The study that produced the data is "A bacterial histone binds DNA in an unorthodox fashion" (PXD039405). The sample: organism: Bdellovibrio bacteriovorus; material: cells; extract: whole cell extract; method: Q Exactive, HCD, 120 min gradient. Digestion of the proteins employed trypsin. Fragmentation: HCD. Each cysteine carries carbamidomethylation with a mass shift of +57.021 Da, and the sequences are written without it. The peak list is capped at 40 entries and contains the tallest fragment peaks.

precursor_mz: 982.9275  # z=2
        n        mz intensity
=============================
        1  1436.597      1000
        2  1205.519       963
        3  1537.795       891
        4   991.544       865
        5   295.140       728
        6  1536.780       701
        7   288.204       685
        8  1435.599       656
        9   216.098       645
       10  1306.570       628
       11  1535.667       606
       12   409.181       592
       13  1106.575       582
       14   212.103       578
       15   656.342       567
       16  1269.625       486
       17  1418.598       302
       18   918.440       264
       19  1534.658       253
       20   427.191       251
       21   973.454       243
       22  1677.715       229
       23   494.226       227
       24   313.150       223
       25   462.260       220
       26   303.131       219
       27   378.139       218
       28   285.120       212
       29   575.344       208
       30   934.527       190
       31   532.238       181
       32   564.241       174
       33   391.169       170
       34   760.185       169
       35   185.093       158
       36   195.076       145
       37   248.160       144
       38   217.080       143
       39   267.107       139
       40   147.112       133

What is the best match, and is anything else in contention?
  GASSQVETGDDFDFNFTK 0.99

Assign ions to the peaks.
y1 = 147.112, b3 = 216.098, y2 = 248.160, b4-H2O = 285.120, b4 = 303.131, y5 = 656.342, y7 = 918.440, y10 = 1205.519, y11 = 1306.570, y12-NH3 = 1418.598, y12 = 1435.599, y12 M+1 = 1436.597, y13 = 1534.658

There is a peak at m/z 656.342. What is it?
Peak m/z 656.342 -> y5: the last 5 residues (FNFTK), charge 1+.

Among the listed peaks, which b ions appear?
b3 and b4.

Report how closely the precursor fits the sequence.
Using the theoretical m/z of 982.9291, one obtains an error of -1.6 ppm.

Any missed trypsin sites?
Missed sites: 0.